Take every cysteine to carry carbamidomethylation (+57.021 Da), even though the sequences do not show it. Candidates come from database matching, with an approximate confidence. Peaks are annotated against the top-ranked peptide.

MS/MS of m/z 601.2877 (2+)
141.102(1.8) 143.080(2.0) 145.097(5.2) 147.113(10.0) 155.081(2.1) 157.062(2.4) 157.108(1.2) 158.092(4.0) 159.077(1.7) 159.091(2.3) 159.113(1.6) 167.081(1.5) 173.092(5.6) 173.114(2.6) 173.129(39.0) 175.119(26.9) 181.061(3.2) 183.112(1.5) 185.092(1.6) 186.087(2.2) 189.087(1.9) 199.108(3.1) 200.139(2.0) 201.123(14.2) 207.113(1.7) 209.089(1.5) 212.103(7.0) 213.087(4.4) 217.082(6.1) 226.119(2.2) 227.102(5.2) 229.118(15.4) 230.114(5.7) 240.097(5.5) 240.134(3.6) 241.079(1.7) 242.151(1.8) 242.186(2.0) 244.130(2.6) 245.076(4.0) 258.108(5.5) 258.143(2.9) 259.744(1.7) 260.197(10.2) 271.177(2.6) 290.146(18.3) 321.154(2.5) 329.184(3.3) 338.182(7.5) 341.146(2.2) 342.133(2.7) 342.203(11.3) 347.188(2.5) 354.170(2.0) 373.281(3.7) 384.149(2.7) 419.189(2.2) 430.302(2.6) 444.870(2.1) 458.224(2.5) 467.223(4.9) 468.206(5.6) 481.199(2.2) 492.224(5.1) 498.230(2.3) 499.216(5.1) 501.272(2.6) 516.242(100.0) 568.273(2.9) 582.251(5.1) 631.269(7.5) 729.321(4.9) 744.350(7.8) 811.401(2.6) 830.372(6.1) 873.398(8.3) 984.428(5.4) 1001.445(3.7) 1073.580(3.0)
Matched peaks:
mz,ion
175.119,y1 +R
290.146,y2 +D
419.189,y3 +E
516.242,y4 +P
631.269,y5 +D
744.350,y6 +L
873.398,y7 +E
1001.445,y8 +Q
201.123,b2 +SI
329.184,b3 +Q
458.224,b4 +E
157.108,y1-H2O
158.092,y1-NH3
498.230,y4-H2O
499.216,y4-NH3
984.428,y8-NH3
492.224,y8-H2O++
183.112,b2-H2O
173.129,a2
185.092,internal DP-CO
199.108,internal PE-CO
213.087,internal DP
217.082,internal ED-CO
227.102,internal PE
229.118,internal LD
230.114,internal QE-CO
240.097,internal QE-H2O
242.151,internal IQ
245.076,internal ED
258.108,internal QE
342.133,internal DPE
Leading candidate: SIQELDPEDR (confidence 0.99)
Mods: none
Monoisotopic mass: 1200.5622 Da
Error: -1.2 ppm
Intensity explained: 66%
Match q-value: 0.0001
Organism: Madurella mycetomatis
Neutral mass: 1200.561 Da

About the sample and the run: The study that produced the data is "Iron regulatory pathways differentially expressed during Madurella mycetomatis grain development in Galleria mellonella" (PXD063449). This sample is of Madurella mycetomatis origin. Recorded for this sample: strain: MM55; material: mycelia; treatment: iron limitation; time: 7 days; medium: iron-deplete yeast nitrogen base with glucose and glutamine, pH 6.5; extract: SDS lysate, FASP tryptic digest. The digestion used trypsin. For these measurements the instrument was Q Exactive and fragmentation was done by HCD.